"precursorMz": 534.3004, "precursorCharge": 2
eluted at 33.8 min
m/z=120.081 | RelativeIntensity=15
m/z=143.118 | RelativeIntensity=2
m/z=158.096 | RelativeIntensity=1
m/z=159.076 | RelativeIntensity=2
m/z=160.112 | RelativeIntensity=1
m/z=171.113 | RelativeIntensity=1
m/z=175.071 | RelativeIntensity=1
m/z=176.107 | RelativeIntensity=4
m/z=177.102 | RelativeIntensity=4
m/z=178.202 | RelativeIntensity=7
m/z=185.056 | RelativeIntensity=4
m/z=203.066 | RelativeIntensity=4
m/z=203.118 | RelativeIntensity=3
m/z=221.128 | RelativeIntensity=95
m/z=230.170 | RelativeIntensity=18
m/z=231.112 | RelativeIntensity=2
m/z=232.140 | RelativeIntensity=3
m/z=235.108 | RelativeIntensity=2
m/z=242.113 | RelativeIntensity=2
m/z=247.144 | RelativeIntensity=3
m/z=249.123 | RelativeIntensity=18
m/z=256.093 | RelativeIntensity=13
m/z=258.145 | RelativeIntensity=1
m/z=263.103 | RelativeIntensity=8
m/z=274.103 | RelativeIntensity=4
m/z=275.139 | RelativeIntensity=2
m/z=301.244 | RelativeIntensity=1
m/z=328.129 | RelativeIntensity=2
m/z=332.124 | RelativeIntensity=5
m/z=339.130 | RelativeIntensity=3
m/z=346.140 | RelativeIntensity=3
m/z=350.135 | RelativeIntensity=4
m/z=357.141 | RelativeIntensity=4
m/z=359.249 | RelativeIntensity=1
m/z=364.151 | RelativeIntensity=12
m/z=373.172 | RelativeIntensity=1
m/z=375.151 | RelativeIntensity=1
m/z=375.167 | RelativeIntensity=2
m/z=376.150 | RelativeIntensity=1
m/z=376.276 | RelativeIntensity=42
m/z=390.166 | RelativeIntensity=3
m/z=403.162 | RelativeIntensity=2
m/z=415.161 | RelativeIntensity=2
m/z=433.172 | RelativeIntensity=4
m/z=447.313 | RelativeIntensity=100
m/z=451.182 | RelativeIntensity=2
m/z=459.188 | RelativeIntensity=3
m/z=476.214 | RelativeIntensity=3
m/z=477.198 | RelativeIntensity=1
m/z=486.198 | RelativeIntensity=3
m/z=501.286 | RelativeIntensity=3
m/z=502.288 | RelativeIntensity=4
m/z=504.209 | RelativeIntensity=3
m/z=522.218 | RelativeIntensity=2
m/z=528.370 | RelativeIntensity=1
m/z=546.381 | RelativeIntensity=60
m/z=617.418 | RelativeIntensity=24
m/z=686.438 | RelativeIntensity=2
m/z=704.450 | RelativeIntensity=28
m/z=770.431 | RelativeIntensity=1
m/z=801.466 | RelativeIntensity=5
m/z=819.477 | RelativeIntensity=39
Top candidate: TFDSAVAK(+229.16), probability 99%
Mods: a TMT 6/10/11-plex tag on K8
Molecular formula: C45[13C]4H79N10[15N]O15
Monoisotopic mass: 1066.5862 Da
Error: +0.1 ppm
Explained intensity: 89%
Bond coverage: 6 of 7
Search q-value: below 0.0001
Protein: MICOS complex subunit Mic60 (Immt, Q8CAQ8)
Position in protein: 443-450
Species: Mus musculus
Observed mass: 1066.586 Da
Peak annotations:
m/z=120.081 | RelativeIntensity=15 | id=Imm-F
m/z=143.118 | RelativeIntensity=2 | id=AV-CO internal
m/z=158.096 | RelativeIntensity=1 | id=?
m/z=159.076 | RelativeIntensity=2 | id=SA internal
m/z=160.112 | RelativeIntensity=1 | id=?
m/z=171.113 | RelativeIntensity=1 | id=AV internal
m/z=175.071 | RelativeIntensity=1 | id=DS-CO internal
m/z=176.107 | RelativeIntensity=4 | id=?
m/z=177.102 | RelativeIntensity=4 | id=?
m/z=178.202 | RelativeIntensity=7 | id=?
m/z=185.056 | RelativeIntensity=4 | id=DS-H2O internal
m/z=203.066 | RelativeIntensity=4 | id=DS internal
m/z=203.118 | RelativeIntensity=3 | id=?
m/z=221.128 | RelativeIntensity=95 | id=a2
m/z=230.170 | RelativeIntensity=18 | id=whole tag
m/z=231.112 | RelativeIntensity=2 | id=b2-H2O
m/z=232.140 | RelativeIntensity=3 | id=?
m/z=235.108 | RelativeIntensity=2 | id=FD-CO internal
m/z=242.113 | RelativeIntensity=2 | id=?
m/z=247.144 | RelativeIntensity=3 | id=?
m/z=249.123 | RelativeIntensity=18 | id=b2
m/z=256.093 | RelativeIntensity=13 | id=DSA-H2O internal
m/z=258.145 | RelativeIntensity=1 | id=SAV internal
m/z=263.103 | RelativeIntensity=8 | id=FD internal
m/z=274.103 | RelativeIntensity=4 | id=DSA internal
m/z=275.139 | RelativeIntensity=2 | id=?
m/z=301.244 | RelativeIntensity=1 | id=?
m/z=328.129 | RelativeIntensity=2 | id=?
m/z=332.124 | RelativeIntensity=5 | id=FDS-H2O internal
m/z=339.130 | RelativeIntensity=3 | id=?
m/z=346.140 | RelativeIntensity=3 | id=b3-H2O
m/z=350.135 | RelativeIntensity=4 | id=FDS internal
m/z=357.141 | RelativeIntensity=4 | id=?
m/z=359.249 | RelativeIntensity=1 | id=y1-NH3
m/z=364.151 | RelativeIntensity=12 | id=b3
m/z=373.172 | RelativeIntensity=1 | id=DSAV internal
m/z=375.151 | RelativeIntensity=1 | id=?
m/z=375.167 | RelativeIntensity=2 | id=?
m/z=376.150 | RelativeIntensity=1 | id=?
m/z=376.276 | RelativeIntensity=42 | id=y1
m/z=390.166 | RelativeIntensity=3 | id=?
m/z=403.162 | RelativeIntensity=2 | id=?
m/z=415.161 | RelativeIntensity=2 | id=?
m/z=433.172 | RelativeIntensity=4 | id=b4-H2O
m/z=447.313 | RelativeIntensity=100 | id=y2
m/z=451.182 | RelativeIntensity=2 | id=b4
m/z=459.188 | RelativeIntensity=3 | id=?
m/z=476.214 | RelativeIntensity=3 | id=?
m/z=477.198 | RelativeIntensity=1 | id=?
m/z=486.198 | RelativeIntensity=3 | id=?
m/z=501.286 | RelativeIntensity=3 | id=?
m/z=502.288 | RelativeIntensity=4 | id=?
m/z=504.209 | RelativeIntensity=3 | id=b5-H2O
m/z=522.218 | RelativeIntensity=2 | id=b5
m/z=528.370 | RelativeIntensity=1 | id=y3-H2O
m/z=546.381 | RelativeIntensity=60 | id=y3
m/z=617.418 | RelativeIntensity=24 | id=y4
m/z=686.438 | RelativeIntensity=2 | id=y5-H2O
m/z=704.450 | RelativeIntensity=28 | id=y5
m/z=770.431 | RelativeIntensity=1 | id=?
m/z=801.466 | RelativeIntensity=5 | id=y6-H2O
m/z=819.477 | RelativeIntensity=39 | id=y6

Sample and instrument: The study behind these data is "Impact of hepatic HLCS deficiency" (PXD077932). The origin of the sample is Mus musculus. Sample details: run type: fraction series; material: liver; genotype: Hlcs floxed; time: 24 h fasted; tmt mix: eGFP-injected control and iCre-injected Hlcs liver knockout; fraction: 23. The protease used was trypsin. Tandem mass spectra were obtained on Orbitrap Fusion Lumos by means of HCD fragmentation.